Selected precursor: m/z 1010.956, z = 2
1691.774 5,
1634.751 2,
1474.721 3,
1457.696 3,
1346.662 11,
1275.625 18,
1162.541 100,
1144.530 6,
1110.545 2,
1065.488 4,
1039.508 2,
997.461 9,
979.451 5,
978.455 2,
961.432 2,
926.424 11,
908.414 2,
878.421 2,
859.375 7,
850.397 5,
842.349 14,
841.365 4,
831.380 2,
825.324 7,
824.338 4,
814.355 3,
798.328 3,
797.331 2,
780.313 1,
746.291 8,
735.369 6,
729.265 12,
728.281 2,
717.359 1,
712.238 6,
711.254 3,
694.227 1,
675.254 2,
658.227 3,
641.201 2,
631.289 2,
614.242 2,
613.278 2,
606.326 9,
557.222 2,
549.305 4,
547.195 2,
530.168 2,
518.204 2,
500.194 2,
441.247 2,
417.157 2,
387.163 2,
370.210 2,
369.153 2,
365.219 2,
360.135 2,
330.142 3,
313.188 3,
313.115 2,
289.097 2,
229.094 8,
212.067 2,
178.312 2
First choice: NNTGC[+57.0215]QALPSQDEGPSKAF [99%]
Chemical formula: C83H129N25O32S | Theoretical neutral mass: 2019.8956 Da | Explained intensity: 78% | From protein: Polymeric immunoglobulin receptor (PIGR, P01833) | Taxon: Homo sapiens | Measured neutral mass: 2019.897 Da | Residues whose order the peaks leave open: P15-S16, K17-F19
Ion assignments:
y11+ 1162.54
y12+ 1275.63
b8-NH3+ 842.35
b7-NH3+ 729.27
y13+ 1346.66
y6+ 606.33
b2+ 229.09
b7+ 746.29
b8+ 859.38
y11-H2O+ 1144.53
y7+ 735.37
y8+ 850.40
y16+ 1691.77
y10+ 1065.49
y5+ 549.31
b8-H2O+ 841.37
y14-NH3+ 1457.70
y14+ 1474.72
b3+ 330.14
internal QAL 313.19
b6-NH3+ 658.23
a8+ 831.38
b7-H2O+ 728.28
b5+ 547.20
internal GPSK 370.21
b2-NH3+ 212.07
b6+ 675.25
y3+ 365.22
internal PSQDE 557.22
y9+ 978.46
b4-H2O+ 369.15
b4+ 387.16
y15+ 1634.75
y9-NH3+ 961.43
b5-NH3+ 530.17
b3-NH3+ 313.12
internal GC[+57.0215]QA 417.16
internal C[+57.0215]Q 289.10
internal PSQDEG 614.24
internal C[+57.0215]QA 360.14
y7-H2O+ 717.36

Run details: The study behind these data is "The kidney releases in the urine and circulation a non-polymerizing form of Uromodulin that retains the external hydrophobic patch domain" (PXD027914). The origin of the sample is Homo sapiens. Experimental condition: method: Orbitrap Fusion Lumos, chymotrypsin digest, EThcD. Enzyme used for proteolysis: chymotrypsin. How were the ions fragmented? By HCD.